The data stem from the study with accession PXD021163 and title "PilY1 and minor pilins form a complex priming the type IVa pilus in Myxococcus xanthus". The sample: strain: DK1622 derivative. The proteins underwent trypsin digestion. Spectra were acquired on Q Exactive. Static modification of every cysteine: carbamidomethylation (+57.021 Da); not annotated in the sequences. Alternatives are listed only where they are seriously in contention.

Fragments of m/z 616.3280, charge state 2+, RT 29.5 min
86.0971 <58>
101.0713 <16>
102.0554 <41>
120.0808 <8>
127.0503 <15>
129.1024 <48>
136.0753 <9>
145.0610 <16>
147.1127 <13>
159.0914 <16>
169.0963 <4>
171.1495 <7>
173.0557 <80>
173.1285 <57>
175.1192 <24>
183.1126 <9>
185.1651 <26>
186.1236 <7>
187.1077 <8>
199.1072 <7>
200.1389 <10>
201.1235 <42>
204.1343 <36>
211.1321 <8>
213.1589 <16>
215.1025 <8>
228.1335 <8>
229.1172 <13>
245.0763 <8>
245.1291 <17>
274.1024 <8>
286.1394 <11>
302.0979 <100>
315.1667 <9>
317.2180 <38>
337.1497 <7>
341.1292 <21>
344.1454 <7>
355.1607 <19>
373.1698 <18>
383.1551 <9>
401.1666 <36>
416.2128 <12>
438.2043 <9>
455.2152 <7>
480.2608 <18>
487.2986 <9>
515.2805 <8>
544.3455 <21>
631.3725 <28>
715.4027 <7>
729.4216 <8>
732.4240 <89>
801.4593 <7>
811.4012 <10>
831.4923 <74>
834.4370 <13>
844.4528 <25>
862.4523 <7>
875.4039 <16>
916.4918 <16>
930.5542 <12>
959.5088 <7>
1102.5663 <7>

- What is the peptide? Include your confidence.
  GDEVVTSGGILGK, probability 0.99

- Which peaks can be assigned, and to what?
  immonium L/I = 86.0971, immonium E = 102.0554, y1-H2O = 129.1024, a2 = 145.0610, y1 = 147.1127, b2 = 173.0557, VT-CO internal = 173.1285, VT-H2O internal = 183.1126, y2-H2O = 186.1236, y2-NH3 = 187.1077, VT internal = 201.1235, y2 = 204.1343, GGI internal = 228.1335, EV internal = 229.1172, DE internal = 245.0763, a3 = 274.1024, b3 = 302.0979, SGGI internal = 315.1667, y3 = 317.2180, DEV internal = 344.1454, a4 = 373.1698, b4-H2O = 383.1551, b4 = 401.1666, y6 = 544.3455, y7 = 631.3725, y8-NH3 = 715.4027, y8 = 732.4240, y9 = 831.4923, y10 = 930.5542

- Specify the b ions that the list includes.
  b2, b3 and b4.

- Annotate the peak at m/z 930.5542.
  Ion: y10. m/z: 930.5542. Corresponds to the last 10 residues (VVTSGGILGK), charge 1+.

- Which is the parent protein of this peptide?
  Sec translocon accessory complex subunit YajC (yajC, Q1D3B5), residues 55 to 67.

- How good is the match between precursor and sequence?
  Theoretical m/z = 616.3301, thus error = -3.4 ppm.